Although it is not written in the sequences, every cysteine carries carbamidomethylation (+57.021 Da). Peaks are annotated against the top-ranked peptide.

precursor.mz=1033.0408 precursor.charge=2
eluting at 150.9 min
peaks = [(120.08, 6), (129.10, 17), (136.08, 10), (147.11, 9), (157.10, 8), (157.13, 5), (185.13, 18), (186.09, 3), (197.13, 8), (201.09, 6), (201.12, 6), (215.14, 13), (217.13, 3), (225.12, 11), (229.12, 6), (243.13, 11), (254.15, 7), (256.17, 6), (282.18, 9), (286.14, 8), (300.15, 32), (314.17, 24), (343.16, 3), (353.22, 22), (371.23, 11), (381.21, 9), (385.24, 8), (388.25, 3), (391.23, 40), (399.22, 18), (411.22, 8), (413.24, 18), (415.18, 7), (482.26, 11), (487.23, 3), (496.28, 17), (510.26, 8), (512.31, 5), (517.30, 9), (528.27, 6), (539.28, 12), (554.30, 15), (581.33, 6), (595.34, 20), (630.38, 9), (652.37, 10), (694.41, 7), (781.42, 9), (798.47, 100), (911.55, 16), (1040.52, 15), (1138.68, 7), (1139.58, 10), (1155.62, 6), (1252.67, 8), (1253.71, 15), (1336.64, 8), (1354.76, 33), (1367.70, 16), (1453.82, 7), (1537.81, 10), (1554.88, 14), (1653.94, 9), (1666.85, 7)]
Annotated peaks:
147.11  y1
391.23  y3
554.30  y4
781.42  y6
1040.52  y8
1252.67  y10
1367.70  y11
1537.81  y13
1666.85  y14
243.13  b2
300.15  b3
399.22  b4
528.27  b5
129.10  y1-H2O
225.12  b2-H2O
381.21  b4-H2O
510.26  b5-H2O
215.14  a2
371.23  a4
286.14  internal-GVE
343.16  internal-GVEG
415.18  internal-EGID
487.23  internal-CVNL
120.08  imm(F)
136.08  imm(Y)
First choice: ELGVEGIDLVCVNLYPFK 99%
Elemental formula: C95H149N21O28S
Calculated mass: 2064.0602 Da
Explained intensity: 38%
Bonds covered: 11 of 17
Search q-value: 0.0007
Precursor neutral mass: 2064.067 Da
Order taken from the database: E1-L2, G6-I7, L9-V10, C11-V12, N13-L14, P16-F17
Probably co-isolated: IAEVVTVTDNLIPALEQLK, 2+, precursor 1033.59. Ions: b2 185.13, b3 314.17, y3 388.25, b4 413.24, b5 512.31, y4 517.30, y5 630.38, y7 798.47, y8 911.55, y10 1138.68, b11 1155.62, y11 1253.71, y12 1354.76, y14 1554.88, y15 1653.94

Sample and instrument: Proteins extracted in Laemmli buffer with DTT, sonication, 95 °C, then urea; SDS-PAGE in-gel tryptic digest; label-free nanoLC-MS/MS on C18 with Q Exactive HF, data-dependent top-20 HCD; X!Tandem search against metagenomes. Experimental condition: organism: microbial mat metagenome (Epsilon- and Gammaproteobacteria); material: filamentous microbial biofilm; setting: shallow-water marine gas vent, about 3 m depth; extract: total protein, Laemmli buffer and urea, in-gel trypsin digest; method: label-free nanoLC-MS/MS, C18, Q Exactive HF, data-dependent acquisition. The digesting enzyme was trypsin.